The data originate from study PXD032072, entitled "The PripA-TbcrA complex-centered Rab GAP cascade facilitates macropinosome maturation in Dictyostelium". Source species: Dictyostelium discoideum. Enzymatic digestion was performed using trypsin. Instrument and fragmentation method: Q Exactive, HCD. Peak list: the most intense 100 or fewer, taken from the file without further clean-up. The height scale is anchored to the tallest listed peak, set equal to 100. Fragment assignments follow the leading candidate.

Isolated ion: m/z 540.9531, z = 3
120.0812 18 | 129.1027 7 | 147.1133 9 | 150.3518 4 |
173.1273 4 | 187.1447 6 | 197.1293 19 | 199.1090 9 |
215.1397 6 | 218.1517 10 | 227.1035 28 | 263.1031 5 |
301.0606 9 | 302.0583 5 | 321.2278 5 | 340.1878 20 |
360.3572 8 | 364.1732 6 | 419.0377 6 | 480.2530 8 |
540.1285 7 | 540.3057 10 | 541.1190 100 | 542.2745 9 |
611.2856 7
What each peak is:
147.1133: y1 +K
218.1517: y2 +A
480.2530: y4 +FD
611.2856: y5 +M
215.1397: b2 +IT
129.1027: y1-H2O
197.1293: b2-H2O
187.1447: a2
199.1090: internal-PE-CO
227.1035: internal-PE
263.1031: internal-FD
340.1878: internal-PEL
120.0812: immonium F
Peptide matches: {"ITVPELTQQMFDAK": 0.90}
Mods: none
Chemical formula: C72H117N17O23S
Calculated monoisotopic mass: 1619.8229 Da
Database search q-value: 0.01
Protein match: Tubulin beta chain (tubB, P32256)
Location: 289-302
Taxon: Dictyostelium discoideum